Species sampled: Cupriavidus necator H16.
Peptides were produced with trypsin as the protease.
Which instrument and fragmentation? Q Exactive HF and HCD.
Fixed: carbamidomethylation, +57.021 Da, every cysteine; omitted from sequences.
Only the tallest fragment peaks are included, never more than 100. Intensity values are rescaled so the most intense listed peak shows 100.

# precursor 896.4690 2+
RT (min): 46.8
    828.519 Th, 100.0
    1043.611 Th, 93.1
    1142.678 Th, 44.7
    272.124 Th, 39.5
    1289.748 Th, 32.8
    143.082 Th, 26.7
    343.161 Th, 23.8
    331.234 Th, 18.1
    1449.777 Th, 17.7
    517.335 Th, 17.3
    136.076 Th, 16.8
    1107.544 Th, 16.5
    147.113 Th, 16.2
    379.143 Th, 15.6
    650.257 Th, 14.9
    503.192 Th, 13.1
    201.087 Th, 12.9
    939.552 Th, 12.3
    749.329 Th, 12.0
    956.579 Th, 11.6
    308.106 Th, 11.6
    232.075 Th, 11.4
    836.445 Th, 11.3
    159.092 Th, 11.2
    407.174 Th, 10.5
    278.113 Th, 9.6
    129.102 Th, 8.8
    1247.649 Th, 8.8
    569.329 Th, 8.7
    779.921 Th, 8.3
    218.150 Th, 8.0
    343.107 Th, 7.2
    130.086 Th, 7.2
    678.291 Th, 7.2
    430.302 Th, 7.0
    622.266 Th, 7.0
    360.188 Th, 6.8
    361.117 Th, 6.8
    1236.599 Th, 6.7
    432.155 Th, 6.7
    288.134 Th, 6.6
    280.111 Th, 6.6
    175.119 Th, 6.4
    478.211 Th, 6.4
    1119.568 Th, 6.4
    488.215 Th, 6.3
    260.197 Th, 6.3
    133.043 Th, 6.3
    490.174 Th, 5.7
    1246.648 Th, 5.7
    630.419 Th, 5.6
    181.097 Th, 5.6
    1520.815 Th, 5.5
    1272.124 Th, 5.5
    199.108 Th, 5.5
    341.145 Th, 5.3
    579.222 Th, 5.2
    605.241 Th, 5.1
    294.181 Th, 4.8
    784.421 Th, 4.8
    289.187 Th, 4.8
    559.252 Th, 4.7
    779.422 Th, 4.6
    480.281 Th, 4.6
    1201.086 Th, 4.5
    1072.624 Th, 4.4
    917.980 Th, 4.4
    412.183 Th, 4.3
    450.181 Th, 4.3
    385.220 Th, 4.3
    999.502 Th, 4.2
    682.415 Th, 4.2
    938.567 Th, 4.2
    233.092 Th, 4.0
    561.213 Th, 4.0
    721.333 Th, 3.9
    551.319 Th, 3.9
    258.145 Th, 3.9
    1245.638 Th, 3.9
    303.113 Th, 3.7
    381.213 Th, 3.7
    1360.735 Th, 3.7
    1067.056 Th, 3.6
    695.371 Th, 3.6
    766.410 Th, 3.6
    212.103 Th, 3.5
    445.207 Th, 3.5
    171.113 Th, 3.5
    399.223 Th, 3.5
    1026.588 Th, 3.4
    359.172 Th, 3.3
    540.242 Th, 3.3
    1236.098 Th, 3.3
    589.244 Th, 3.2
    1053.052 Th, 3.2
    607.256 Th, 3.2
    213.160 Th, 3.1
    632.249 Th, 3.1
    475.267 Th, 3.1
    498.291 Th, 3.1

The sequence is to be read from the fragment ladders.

Since the precursor at m/z 896.4690 has charge 2+, its neutral mass is 1790.923 Da.

Starting from water plus a proton (19.018), the y series reads from the C-terminus:
y1 147.113: +128.095 = K
y2 260.197: +113.084 = L/I
y3 331.234: +71.037 = A
y4 430.302: +99.068 = V
y5 517.335: +87.033 = S
y6 630.419: +113.084 = L/I
y8 828.519: +198.100 = tentatively P + T, order unknown
y9 956.579: +128.060 = Q
y10 1043.611: +87.032 = S
y11 1142.678: +99.067 = V
y12 1289.748: +147.070 = F
y13 1449.777: +160.029 = C(+57.02)
y14 1520.815: +71.038 = A
From the end of the y ladder to the whole peptide (MH+): 271.12 = tentatively D + R, order unknown

b series, read from the N-terminus, starting from a proton (1.007):
b2 143.082: +142.075 = maybe A + A
b3 272.124: +129.042 = E
b4 343.161: +71.037 = A
b5 503.192: +160.031 = C(+57.02)
b6 650.257: +147.065 = F
b7 749.329: +99.072 = V

From these steps alone: [gap 142.075]EACFVSQ[gap 198.100]LSVALK. I and L are not distinguished.

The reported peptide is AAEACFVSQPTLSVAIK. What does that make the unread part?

142.075 = AA (calculated 142.074)
198.100 = PT (calculated 198.100)
The whole peptide comes to 1790.924 Da, against 1790.923 measured.

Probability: 99%
Labelled peaks:
147.113 y1+
260.197 y2+
331.234 y3+
430.302 y4+
517.335 y5+
630.419 y6+
828.519 y8+
956.579 y9+
1043.611 y10+
1142.678 y11+
1289.748 y12+
1449.777 y13+
1520.815 y14+
143.082 b2+
272.124 b3+
343.161 b4+
503.192 b5+
650.257 b6+
749.329 b7+
129.102 y1-H2O+
130.086 y1-NH3+
938.567 y9-H2O+
939.552 y9-NH3+
1026.588 y10-NH3+
632.249 b6-H2O+
622.266 a6+
721.333 a7+
171.113 VA internal
181.097 PT-H2O internal
199.108 PT internal
201.087 AE internal
232.075 AC internal
258.145 SVA internal
280.111 CF-CO internal
308.106 CF internal
343.107 EAC-H2O internal
361.117 EAC internal
379.143 ACF internal
399.223 PTLS internal
407.174 CFV internal
432.155 AEAC internal
478.211 ACFV internal
498.291 PTLSV internal
569.329 PTLSVA internal
133.043 immonium C(cam)
Further peaks fit a co-eluting peptide: RLDVYSQQTRPLVDYYSEWAAK, charge 3, m/z 896.79; its peaks: y2+ 218.150, y3+ 289.187, b3+ 385.220, y4+ 475.267, b10+ 1247.649